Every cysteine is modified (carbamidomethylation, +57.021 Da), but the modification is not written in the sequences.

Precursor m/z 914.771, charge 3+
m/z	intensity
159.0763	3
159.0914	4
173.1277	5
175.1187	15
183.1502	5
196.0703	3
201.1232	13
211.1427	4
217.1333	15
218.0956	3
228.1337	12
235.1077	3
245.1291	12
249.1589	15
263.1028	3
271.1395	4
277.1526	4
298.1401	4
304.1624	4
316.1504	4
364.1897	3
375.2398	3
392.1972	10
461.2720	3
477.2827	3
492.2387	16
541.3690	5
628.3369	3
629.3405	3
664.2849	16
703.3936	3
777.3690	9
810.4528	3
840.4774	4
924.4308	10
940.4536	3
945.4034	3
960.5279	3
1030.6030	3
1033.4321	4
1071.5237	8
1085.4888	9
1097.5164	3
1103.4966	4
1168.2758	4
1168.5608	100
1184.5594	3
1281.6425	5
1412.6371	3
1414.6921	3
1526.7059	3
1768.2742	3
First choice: VTDIDNSAESAINMLPFFIGDWMR
How sure: 99%
Bond coverage: 10 of 23
Protein: Wolframin (WFS1, O76024)
Position in protein: 709-732
Annotation:
internal-SA 159.0763
Imm-W 159.0914
a2 173.1277
y1 175.1187
internal-LP-28 183.1502
b2 201.1232
internal-LP 211.1427
internal-IN 228.1337
internal-ML 245.1291
b3-18 298.1401
b3 316.1504
internal-PFF 392.1972
y3 492.2387
y5 664.2849
y6 777.3690
y7 924.4308
b9 945.4034
y9 1168.5608
y10 1281.6425

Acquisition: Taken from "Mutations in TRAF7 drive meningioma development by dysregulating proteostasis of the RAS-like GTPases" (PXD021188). Origin (species): Homo sapiens. Sample details: material: primary meningeal cells; extract: tryptic digest, total proteome. Cleavage enzyme: trypsin. The measurements were made on Q Exactive HF.